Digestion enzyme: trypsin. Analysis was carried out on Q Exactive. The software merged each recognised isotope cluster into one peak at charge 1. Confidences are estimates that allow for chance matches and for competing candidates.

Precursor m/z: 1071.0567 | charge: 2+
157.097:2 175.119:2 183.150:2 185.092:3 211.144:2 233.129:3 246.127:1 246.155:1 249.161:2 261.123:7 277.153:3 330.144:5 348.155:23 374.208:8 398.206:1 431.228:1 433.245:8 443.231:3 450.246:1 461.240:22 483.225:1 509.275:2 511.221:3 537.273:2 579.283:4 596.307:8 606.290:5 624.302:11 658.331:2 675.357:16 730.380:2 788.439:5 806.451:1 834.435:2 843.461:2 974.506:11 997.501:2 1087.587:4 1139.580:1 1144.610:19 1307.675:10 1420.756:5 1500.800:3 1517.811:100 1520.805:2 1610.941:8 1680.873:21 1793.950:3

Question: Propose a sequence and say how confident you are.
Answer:
1) SPYLYPLYGLGEIPQGFAR (99%)

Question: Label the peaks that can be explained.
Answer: 157.097 a2 | 175.119 y1 | 183.150 internal PL-CO | 185.092 b2 | 211.144 internal PL | 233.129 internal PY-CO | 246.155 y2 | 249.161 internal YL-CO | 261.123 internal PY | 277.153 internal YL | 330.144 b3-H2O | 348.155 b3 | 374.208 internal PYL | 431.228 internal PLYG | 433.245 a4 | 443.231 b4-H2O | 450.246 y4 | 461.240 b4 | 537.273 internal PYLY | 596.307 a5 | 606.290 b5-H2O | 624.302 b5 | 658.331 y6-NH3 | 675.357 y6 | 788.439 y7 | 834.435 b7 | 974.506 y9 | 997.501 b8 | 1087.587 y10 | 1144.610 y11 | 1307.675 y12 | 1420.756 y13 | 1517.811 y14 | 1680.873 y15 | 1793.950 y16

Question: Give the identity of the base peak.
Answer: m/z 1517.811, ion y14, the last 14 residues (PLYGLGEIPQGFAR), charge 1+.

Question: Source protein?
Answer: Rab GDP dissociation inhibitor (NEMVEDRAFT_v1g163393, A7RW44), residues 225 to 243.

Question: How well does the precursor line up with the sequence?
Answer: By calculation the m/z is 1071.0569, which means an error of -0.2 ppm.